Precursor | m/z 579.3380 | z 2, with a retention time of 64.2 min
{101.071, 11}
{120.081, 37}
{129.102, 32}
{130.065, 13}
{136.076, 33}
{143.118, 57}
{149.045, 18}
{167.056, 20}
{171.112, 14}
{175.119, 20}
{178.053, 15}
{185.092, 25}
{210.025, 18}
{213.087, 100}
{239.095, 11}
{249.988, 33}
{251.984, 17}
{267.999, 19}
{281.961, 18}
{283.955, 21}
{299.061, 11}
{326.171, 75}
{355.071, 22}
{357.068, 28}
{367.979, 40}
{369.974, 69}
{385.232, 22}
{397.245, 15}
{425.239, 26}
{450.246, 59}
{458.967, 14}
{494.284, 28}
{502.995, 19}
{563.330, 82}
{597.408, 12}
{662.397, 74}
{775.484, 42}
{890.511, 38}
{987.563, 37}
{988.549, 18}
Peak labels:
| m/z | ion |
|---|---|
| 175.119 | y1 +R |
| 450.246 | y4 +GFA |
| 563.330 | y5 +I |
| 662.397 | y6 +V |
| 775.484 | y7 +I |
| 890.511 | y8 +D |
| 987.563 | y9 +P |
| 494.284 | y9^2 |
| 171.112 | b2 +GI |
| 143.118 | a2 |
| 326.171 | int(IPD) |
| 425.239 | int(PDIV) |
| 120.081 | imm(F) |
Match: GIPDIVIGFAR (very high)
Mass error: +0.9 ppm | Bond coverage: 7 of 10 | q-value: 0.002 | Termini: one end was not made by the enzyme

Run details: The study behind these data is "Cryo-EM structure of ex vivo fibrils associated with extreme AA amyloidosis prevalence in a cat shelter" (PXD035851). The specimen is from Felis catus. Sample conditions: strain: domestic short hair; material: kidney; health: AA amyloidosis with renal failure; setting: animal shelter. Proteins were cut into peptides with trypsin. Precursors were fragmented using HCD; instrument: Q Exactive.